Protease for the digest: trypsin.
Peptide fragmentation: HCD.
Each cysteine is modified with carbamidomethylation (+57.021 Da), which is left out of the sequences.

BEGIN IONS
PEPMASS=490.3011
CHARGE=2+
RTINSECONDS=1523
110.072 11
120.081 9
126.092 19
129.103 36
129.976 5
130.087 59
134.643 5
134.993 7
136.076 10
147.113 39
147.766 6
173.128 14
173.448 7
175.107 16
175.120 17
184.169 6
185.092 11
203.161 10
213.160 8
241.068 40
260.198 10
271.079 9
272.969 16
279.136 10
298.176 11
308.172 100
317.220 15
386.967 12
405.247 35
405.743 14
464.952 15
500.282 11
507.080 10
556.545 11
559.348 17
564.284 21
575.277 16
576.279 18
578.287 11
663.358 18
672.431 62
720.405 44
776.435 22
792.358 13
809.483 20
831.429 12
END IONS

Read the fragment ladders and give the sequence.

Neutral mass 978.588 Da (precursor m/z 490.3011, 2+).

y ions, from the C-terminus, starting at water plus a proton (19.018):
y1 147.113: +128.095 = K
y2 260.198: +113.085 = L/I
y3 317.220: +57.022 = G
y5 559.348: +242.128 = a gap, perhaps E + L/I, or K + N
y6 672.431: +113.083 = L/I
y7 809.483: +137.052 = H
Beyond the last y ion, up to the whole peptide (MH+): 170.11 = a gap, perhaps A + V, or G + L/I

In the b series, reading runs from the N-terminus and begins at a proton (1.007):
b(n) 308.172: +307.165 = a stretch of undetermined residues
b(n) 720.405: +412.233 = a stretch of undetermined residues
MH+ - H2O - last b ion: 241.18 = a gap, perhaps K + L/I

Together the steps give [170.11]HL[242.128]GLK, with each open stretch written as its mass. L = Leu or Ile.

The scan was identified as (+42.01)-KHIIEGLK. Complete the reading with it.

(+42.01)-K accounts for the 170.11 gap (calc. 170.106).
IE accounts for the 242.128 gap (calc. 242.127).
Calculated mass 978.586 Da; observed 978.588 Da.

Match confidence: almost certain
Identified fragments: 147.113 = y1, 260.198 = y2, 317.220 = y3, 559.348 = y5, 672.431 = y6, 809.483 = y7, 405.247 = y7^2, 308.172 = b2, 720.405 = b6, 129.103 = y1-H2O, 130.087 = y1-NH3, 110.072 = imm(H)